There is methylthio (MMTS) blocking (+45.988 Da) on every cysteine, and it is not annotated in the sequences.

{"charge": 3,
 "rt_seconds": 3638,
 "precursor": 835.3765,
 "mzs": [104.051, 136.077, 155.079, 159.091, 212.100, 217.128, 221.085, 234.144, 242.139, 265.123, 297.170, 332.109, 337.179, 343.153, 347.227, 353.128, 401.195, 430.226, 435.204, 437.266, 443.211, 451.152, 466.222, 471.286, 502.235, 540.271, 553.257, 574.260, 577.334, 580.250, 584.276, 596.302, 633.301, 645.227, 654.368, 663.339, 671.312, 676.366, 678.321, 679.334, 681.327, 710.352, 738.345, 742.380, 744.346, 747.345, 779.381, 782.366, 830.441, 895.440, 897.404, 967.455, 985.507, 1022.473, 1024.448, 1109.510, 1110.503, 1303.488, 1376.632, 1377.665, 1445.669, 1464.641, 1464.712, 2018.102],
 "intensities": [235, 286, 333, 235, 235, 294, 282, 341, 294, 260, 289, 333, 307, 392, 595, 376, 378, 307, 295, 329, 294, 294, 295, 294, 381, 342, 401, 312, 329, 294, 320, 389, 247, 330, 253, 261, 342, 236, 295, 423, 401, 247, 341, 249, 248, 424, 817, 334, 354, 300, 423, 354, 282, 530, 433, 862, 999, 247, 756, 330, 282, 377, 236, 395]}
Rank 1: GYMM(ox)ADLVGSSPGISGWTTDDLSK (weak, 45%); or GYM(ox)MADLVGSSPGISGWTTDDLSK (very weak, 35%); or GYMMADLVGSSP(ox)GISGWTTDDLSK (very weak, 5%)
Precursor neutral mass: 2503.108 Da
Peak annotations (top candidate): 104.05 = imm M; 136.08 = imm Y; 159.09 = imm W; 234.14 = y2+; 332.11 = internal TDD; 347.23 = y3+; 678.32 = y6+; 779.38 = y7+; 1022.47 = y9+; 1109.51 = y10+; 1445.67 = y14-H2O+; 1464.64 = b15-H2O+

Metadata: Enzyme: trypsin. The instrument was TripleTOF 5600.